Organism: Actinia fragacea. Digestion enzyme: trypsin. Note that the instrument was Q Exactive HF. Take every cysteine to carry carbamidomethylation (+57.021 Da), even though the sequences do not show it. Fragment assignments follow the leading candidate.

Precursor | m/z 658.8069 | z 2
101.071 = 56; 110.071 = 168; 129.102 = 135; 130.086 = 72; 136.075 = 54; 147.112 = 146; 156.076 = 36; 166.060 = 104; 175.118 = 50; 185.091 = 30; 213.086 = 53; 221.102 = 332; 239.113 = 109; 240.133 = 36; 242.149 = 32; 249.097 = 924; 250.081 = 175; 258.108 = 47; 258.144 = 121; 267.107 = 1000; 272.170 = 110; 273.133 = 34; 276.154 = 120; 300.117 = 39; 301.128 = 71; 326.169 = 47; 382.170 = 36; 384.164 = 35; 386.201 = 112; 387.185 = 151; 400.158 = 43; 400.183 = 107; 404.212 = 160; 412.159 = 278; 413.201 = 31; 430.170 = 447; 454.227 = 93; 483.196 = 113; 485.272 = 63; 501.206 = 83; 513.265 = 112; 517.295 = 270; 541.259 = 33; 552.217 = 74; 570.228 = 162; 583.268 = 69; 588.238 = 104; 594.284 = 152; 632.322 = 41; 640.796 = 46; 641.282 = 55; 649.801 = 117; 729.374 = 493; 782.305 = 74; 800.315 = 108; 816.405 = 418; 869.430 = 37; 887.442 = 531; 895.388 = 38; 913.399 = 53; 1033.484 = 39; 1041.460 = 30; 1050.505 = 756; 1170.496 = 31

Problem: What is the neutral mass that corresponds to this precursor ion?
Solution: 1315.599 Da, where the mass equals 2 times (m/z − 1.00728).

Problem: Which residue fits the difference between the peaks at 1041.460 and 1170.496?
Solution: Here the gap is 129.036, a match for glutamate (E) with its residue mass of 129.043.

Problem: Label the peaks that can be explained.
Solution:
  147.11 y(1)+ +K
  276.15 y(2)+ +E
  404.21 y(3)+ +Q
  517.30 y(4)+ +I
  632.32 y(5)+ +D
  729.37 y(6)+ +P
  816.41 y(7)+ +S
  887.44 y(8)+ +A
  1050.51 y(9)+ +Y
  594.28 y(10)++ +H
  267.11 b(2)+ +EH
  430.17 b(3)+ +Y
  501.21 b(4)+ +A
  588.24 b(5)+ +S
  800.32 b(7)+ +PD
  913.40 b(8)+ +I
  1041.46 b(9)+ +Q
  1170.50 b(10)+ +E
  129.10 y(1)-H2O+
  130.09 y(1)-NH3+
  258.14 y(2)-H2O+
  386.20 y(3)-H2O+
  387.19 y(3)-NH3+
  869.43 y(8)-H2O+
  1033.48 y(9)-NH3+
  249.10 b(2)-H2O+
  412.16 b(3)-H2O+
  483.20 b(4)-H2O+
  570.23 b(5)-H2O+
  782.31 b(7)-H2O+
  895.39 b(8)-H2O+
  239.11 a(2)+
  649.80 prec-H2O++
  185.09 SP internal
  213.09 PD internal
  242.15 IQ internal
  258.11 QE internal
  273.13 HY-CO internal
  300.12 SPD internal
  301.13 HY internal
  326.17 PDI internal
  413.20 SPDI internal
  454.23 PDIQ internal
  583.27 PDIQE internal
  101.07 imm Q
  110.07 imm H
  136.08 imm Y

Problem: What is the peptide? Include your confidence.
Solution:
#1 EHYASPDIQEK, probability 99%

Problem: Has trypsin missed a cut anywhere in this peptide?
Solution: No.

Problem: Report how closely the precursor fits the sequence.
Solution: The deviation from the calculated m/z of 658.8095 is -3.9 ppm.

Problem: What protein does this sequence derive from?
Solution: Spectrin alpha chain, non-erythrocytic 1-like (LOC116308157, A0A6P8J9G7, Actinia tenebrosa), residues 1356 to 1366.

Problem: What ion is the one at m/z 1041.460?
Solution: The ion at m/z 1041.460 is b(9)+, corresponding to the first 9 residues (EHYASPDIQ), charge 1+.